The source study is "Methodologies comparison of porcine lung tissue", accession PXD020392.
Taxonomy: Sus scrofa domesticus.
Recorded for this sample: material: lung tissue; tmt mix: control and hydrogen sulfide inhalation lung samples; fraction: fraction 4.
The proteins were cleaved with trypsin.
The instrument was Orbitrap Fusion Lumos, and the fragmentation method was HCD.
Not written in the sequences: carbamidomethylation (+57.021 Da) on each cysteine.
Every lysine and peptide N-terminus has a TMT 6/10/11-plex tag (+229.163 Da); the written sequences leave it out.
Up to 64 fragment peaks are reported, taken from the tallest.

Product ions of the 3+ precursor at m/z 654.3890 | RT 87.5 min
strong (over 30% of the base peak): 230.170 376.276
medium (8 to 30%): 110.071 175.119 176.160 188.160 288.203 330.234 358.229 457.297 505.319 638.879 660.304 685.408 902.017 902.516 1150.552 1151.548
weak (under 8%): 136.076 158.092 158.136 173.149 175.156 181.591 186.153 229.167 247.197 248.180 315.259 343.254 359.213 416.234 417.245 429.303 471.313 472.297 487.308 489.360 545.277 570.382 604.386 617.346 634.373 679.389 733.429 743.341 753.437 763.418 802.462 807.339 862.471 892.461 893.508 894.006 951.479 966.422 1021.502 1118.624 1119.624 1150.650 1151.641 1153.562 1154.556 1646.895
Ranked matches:
1) QVLDGKEEVEK 99%
Calculated mass: 1960.1449 Da; Mass error: +0.1 ppm; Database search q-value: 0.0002
Labelled peaks: 376.276 -> y1, 505.319 -> y2, 604.386 -> y3, 733.429 -> y4, 862.471 -> y5, 638.879 -> y7²⁺, 802.462 -> y10²⁺, 358.229 -> b1, 457.297 -> b2, 570.382 -> b3, 685.408 -> b4, 679.389 -> b8²⁺, 487.308 -> y2-H2O, 330.234 -> a1, 429.303 -> a2, 230.170 -> whole tag